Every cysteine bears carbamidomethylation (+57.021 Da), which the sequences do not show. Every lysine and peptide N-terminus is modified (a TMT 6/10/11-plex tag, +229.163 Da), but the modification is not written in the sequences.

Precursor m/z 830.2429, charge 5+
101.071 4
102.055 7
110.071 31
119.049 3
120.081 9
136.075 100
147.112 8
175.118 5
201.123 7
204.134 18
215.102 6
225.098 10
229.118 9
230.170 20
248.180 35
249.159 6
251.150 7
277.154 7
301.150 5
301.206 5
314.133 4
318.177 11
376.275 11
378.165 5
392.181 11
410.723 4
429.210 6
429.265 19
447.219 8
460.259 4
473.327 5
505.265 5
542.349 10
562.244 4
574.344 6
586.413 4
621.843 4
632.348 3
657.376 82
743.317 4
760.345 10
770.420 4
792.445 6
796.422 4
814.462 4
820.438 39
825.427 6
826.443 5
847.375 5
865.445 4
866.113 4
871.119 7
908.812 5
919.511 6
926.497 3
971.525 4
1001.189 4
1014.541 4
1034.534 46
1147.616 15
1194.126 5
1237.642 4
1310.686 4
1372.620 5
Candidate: AQLDYVDLYLIHSPMSLKPGEELSPTDENGK - 90%
Chemical formula: C177[13C]12H299N40[15N]3O58S
Calculated mass: 4146.1803 Da
Precursor mass error: -0.5 ppm
Taxon: Homo sapiens
Residues whose order the peaks leave open: P14-G30
Fragment assignments:
* 136.075 = imm Y
* 657.376 = b(4)
* 1034.534 = b(7)
* 820.438 = b(5)
* 110.071 = imm H
* 230.170 = tag ion
* 429.265 = b(2)
* 1147.616 = b(8)
* 376.275 = y(1)
* 392.181 = internal LDY
* 225.098 = internal HS
* 542.349 = b(3)
* 229.118 = internal LD
* 871.119 = y(20)^3
* 277.154 = internal LY
* 251.150 = internal IH
* 102.055 = imm E
* 201.123 = internal SL
* 249.159 = internal LY-CO
* 919.511 = b(6)
* 792.445 = a(5)
* 825.427 = y(19)^3
* 215.102 = internal VD
* 1194.126 = y(18)^2
* 908.812 = y(21)^3
* 378.165 = internal DYV
* 301.206 = b(1)
* 505.265 = internal DLYL
* 1237.642 = y(19)^2
* 314.133 = internal PTD
* 1310.686 = b(9)
* 796.422 = y(18)^3
* 101.071 = imm Q

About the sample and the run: Sample species: Homo sapiens. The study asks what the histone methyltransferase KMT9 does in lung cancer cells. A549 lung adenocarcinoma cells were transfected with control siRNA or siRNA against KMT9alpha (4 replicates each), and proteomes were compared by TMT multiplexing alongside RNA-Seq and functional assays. The sample: strain: A549; material: cells; time: 3 days after transfection; medium: DMEM with 10% fetal calf serum; mixed conditions: siControl and siKMT9alpha knock-down, 4 replicates each. Enzyme used for proteolysis: trypsin. Instrument: Q Exactive (fragmentation by HCD).